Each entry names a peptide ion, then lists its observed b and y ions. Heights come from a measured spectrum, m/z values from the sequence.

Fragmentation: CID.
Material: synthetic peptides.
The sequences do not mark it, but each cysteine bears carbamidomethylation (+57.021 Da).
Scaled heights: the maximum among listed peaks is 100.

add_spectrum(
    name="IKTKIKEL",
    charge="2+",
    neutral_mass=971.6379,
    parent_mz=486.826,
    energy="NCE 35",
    productMz=[242.186, 261.145, 343.234, 356.758, 366.237, 389.239, 421.279, 430.284, 471.329, 502.324, 584.413, 630.419, 712.508, 731.466, 841.551, 859.561],
    abundance=[26, 2, 5, 5, 2, 11, 38, 62, 11, 6, 8, 14, 17, 100, 3, 7],
    ann=["b2", "y2", "b3", "b6 2+", "y6 2+", "y3", "b7 2+", "y7 2+", "b4", "y4", "b5", "y5", "b6", "y6", "b7", "y7"]
)

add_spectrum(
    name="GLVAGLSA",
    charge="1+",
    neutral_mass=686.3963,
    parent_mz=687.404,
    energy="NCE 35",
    productMz=[270.181, 341.218, 398.240, 418.230, 511.324, 517.298, 598.356],
    abundance=[2, 4, 7, 14, 100, 7, 75],
    ann=["b3", "b4", "b5", "y5", "b6", "y6", "b7"]
)

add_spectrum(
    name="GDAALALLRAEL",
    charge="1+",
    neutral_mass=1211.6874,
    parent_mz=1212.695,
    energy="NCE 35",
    productMz=[612.335, 785.488, 881.520, 952.557, 969.609, 1040.646, 1081.600],
    abundance=[2, 1, 7, 2, 1, 100, 14],
    ann=["b7", "y7", "b9", "b10", "y9", "y10", "b11"]
)

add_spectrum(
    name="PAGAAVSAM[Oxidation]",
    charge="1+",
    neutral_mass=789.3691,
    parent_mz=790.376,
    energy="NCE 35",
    productMz=[226.119, 237.090, 297.156, 324.122, 368.193, 423.191, 467.261, 494.228, 554.293, 565.265, 622.286, 625.330, 693.324],
    abundance=[3, 2, 13, 7, 50, 10, 100, 8, 38, 2, 13, 51, 3],
    ann=["b3", "y2", "b4", "y3", "b5", "y4", "b6", "y5", "b7", "y6", "y7", "b8", "y8"]
)

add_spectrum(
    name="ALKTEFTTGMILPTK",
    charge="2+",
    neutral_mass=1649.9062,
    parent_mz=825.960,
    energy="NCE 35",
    productMz=[248.160, 313.223, 345.213, 396.219, 414.271, 430.749, 458.297, 543.314, 571.381, 597.315, 619.328, 653.857, 669.852, 690.382, 702.422, 733.900, 752.908, 759.443, 790.442, 791.430, 860.491, 892.477, 949.499, 961.539, 1080.539, 1108.607, 1193.623, 1237.650, 1306.708, 1338.697, 1466.792, 1504.808],
    abundance=[3, 7, 59, 5, 9, 2, 35, 21, 11, 2, 2, 3, 1, 21, 10, 100, 3, 35, 9, 19, 29, 13, 6, 52, 11, 68, 40, 44, 89, 90, 5, 3],
    ann=["y2", "b3", "y3", "b7 2+", "b4", "y8 2+", "y4", "b5", "y5", "b11 2+", "y11 2+", "b12 2+", "y12 2+", "b6", "y6", "y13 2+", "b14 2+", "y7", "y14 2+", "b7", "y8", "b8", "b9", "y9", "b10", "y10", "b11", "y11", "b12", "y12", "y13", "b14"]
)

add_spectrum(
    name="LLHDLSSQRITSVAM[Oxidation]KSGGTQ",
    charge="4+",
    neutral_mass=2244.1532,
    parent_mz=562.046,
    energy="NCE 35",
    productMz=[227.175, 248.124, 362.668, 364.234, 398.187, 422.238, 447.721, 449.199, 451.238, 479.261, 484.272, 491.237, 507.951, 522.935, 525.788, 541.761, 551.946, 577.294, 582.330, 592.345, 598.303, 599.661, 628.672, 632.854, 647.679, 666.686, 673.669, 676.370, 679.377, 700.369, 711.364, 724.329, 725.904, 761.423, 795.367, 834.941],
    abundance=[1, 1, 9, 4, 40, 1, 2, 10, 3, 3, 7, 1, 32, 2, 16, 37, 2, 18, 8, 2, 1, 18, 11, 12, 8, 4, 5, 24, 10, 100, 3, 25, 54, 29, 14, 32],
    ann=["b2", "y2", "y7 2+", "b3", "y8 2+", "b11 3+", "y9 2+", "y5", "y13 3+", "b4", "b13 3+", "y10 2+", "b14 3+", "y15 3+", "b9 2+", "y11 2+", "y16 3+", "y6", "b10 2+", "b5", "y12 2+", "b16 3+", "b17 3+", "b11 2+", "b18 3+", "b19 3+", "y19 3+", "b12 2+", "b6", "b20 3+", "y20 3+", "y7", "b13 2+", "b14 2+", "y8", "b15 2+"]
)